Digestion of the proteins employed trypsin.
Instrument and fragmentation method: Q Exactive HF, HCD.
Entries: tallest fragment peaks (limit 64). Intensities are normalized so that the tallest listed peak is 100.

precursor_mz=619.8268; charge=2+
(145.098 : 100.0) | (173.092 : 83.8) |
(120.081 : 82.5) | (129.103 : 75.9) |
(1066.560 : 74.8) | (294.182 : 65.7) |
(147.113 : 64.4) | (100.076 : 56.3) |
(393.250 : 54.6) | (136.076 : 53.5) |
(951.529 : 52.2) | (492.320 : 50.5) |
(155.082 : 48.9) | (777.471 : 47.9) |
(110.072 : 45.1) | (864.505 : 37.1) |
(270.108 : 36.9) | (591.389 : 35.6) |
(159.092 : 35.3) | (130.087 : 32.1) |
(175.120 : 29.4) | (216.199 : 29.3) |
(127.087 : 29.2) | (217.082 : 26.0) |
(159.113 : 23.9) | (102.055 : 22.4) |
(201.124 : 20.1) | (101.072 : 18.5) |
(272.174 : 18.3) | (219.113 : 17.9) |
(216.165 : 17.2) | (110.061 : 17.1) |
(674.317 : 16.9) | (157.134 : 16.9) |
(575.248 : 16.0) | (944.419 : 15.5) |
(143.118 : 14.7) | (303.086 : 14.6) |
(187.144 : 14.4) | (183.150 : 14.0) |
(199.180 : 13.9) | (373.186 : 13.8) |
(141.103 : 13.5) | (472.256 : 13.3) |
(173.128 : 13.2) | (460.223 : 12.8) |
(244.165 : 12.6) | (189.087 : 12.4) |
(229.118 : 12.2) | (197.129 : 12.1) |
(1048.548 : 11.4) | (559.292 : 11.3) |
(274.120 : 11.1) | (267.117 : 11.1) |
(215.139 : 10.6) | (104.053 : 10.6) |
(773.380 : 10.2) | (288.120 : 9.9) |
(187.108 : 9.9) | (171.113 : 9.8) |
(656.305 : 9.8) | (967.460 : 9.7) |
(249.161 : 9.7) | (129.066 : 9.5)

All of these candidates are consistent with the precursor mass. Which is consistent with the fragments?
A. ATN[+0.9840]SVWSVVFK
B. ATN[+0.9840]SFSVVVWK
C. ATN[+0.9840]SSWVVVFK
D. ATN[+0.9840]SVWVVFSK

Pick C, ATN[+0.9840]SSWVVVFK. A count of matched b and y ions gives 9 for A, 6 for B, 11 for C and 6 for D.

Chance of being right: 0.99
Peak assignments: a2 (145.098), b2 (173.092), immonium F (120.081), y1-18 (129.103), y9 (1066.560), y2 (294.182), y1 (147.113), y3 (393.250), y8 (951.529), y4 (492.320), b2-18 (155.082), y6 (777.471), y7 (864.505), b3-18 (270.108), y5 (591.389), immonium W (159.092), y1-17 (130.087), TN[+0.9840] internal (217.082), SWV internal (373.186), SWVV internal (472.256), SSWV internal (460.223), TN[+0.9840]-28 internal (189.087), y9-18 (1048.548), SW internal (274.120), b3 (288.120)